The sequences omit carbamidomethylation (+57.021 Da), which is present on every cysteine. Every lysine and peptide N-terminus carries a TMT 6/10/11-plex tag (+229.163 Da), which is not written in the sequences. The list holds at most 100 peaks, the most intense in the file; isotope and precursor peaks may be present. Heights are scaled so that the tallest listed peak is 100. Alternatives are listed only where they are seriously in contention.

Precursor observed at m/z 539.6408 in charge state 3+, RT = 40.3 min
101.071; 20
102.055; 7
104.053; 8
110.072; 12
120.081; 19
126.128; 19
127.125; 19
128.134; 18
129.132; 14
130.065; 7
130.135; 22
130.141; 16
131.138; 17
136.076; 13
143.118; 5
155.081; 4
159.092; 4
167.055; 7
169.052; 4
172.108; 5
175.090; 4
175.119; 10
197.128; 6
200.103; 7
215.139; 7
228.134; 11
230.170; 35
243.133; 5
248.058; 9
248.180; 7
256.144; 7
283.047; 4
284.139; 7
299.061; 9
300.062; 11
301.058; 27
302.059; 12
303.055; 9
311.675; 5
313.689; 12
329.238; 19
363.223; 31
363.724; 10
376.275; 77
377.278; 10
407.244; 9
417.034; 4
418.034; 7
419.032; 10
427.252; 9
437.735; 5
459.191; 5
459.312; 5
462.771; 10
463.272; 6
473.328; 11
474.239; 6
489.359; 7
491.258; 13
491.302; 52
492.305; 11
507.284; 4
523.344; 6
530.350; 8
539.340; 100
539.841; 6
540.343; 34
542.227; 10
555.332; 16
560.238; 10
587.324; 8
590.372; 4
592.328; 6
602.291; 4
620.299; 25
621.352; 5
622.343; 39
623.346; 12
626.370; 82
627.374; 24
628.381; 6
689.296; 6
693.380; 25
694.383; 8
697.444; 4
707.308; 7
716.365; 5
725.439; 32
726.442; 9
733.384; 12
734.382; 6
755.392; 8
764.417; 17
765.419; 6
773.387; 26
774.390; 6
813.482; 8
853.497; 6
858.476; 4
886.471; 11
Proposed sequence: VPQ[+0.9840]AVQAAMDK
Reliability: almost certain, 98%
Error: -0.2 ppm; Matched intensity: 48%; Cleavages seen: 9 of 10; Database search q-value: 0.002; Protein: Pyruvate:ferredoxin oxidoreductase (nifJ, A0ABX6NC80); Protein positions: 239-249
Matched peaks:
  101.071 imm. Q
  104.053 imm. M
  126.128 reporter ion
  127.125 reporter ion
  128.134 reporter ion
  129.132 reporter ion
  130.135 reporter ion
  130.141 reporter ion
  131.138 reporter ion
  230.170 whole tag
  311.675 y3 2+
  329.238 b1
  376.275 y1
  377.278 y1 iso1
  437.735 y6-H2O 2+
  491.302 y2
  492.305 y2 iso1
  555.332 b3
  622.343 y3
  623.346 y3 iso1
  626.370 b4
  627.374 b4 iso1
  628.381 b4 iso2
  693.380 y4
  694.383 y4 iso1
  697.444 a5
  725.439 b5
  726.442 b5 iso1
  764.417 y5
  765.419 y5 iso1
  853.497 b6

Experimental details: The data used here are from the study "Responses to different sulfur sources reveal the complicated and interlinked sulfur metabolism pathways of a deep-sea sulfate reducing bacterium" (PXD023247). Organism of origin: Oceanidesulfovibrio marinus. The sample: run type: fraction series; strain: CS1; material: cells. Cleaved with trypsin. Instrument and fragmentation method: Q Exactive Plus, HCD.